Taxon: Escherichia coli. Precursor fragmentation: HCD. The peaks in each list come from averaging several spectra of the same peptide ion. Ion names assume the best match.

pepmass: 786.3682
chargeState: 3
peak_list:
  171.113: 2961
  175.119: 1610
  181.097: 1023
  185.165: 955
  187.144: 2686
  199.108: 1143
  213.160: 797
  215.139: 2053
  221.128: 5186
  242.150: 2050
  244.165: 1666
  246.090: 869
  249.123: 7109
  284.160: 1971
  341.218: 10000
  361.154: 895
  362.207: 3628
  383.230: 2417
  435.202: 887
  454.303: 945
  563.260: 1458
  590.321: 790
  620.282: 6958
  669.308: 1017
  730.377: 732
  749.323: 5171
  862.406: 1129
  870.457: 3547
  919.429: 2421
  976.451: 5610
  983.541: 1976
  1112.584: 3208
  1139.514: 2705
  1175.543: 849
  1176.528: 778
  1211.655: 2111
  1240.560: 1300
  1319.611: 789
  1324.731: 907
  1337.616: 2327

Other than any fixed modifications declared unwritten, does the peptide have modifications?
Yes, this peptide carries carbamylation on C3.

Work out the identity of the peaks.
175.119 [y1 +R], 435.202 [y3 +ME], 563.260 [y5 +GA], 620.282 [y6 +G], 749.323 [y7 +E], 862.406 [y8 +L], 919.429 [y9 +G], 976.451 [y10 +G], 1139.514 [y11 +Y], 1240.560 [y12 +T], 1337.616 [y13 +P], 669.308 [y13++], 215.139 [b2 +TL], 361.154 [b3 +C[Carbamyl]], 1319.611 [y13-H2O], 187.144 [a2], 171.113 [int GL], 181.097 [int PT-H2O], 199.108 [int PT], 246.090 [int C[Carbamyl]V]

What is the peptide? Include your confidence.
  TLC[Carbamyl]VVQEGFPTYGGLEGGAMER (confident, 99%)

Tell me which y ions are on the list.
y1, y3, y5, y6, y7, y8, y9, y10, y11, y12 and y13.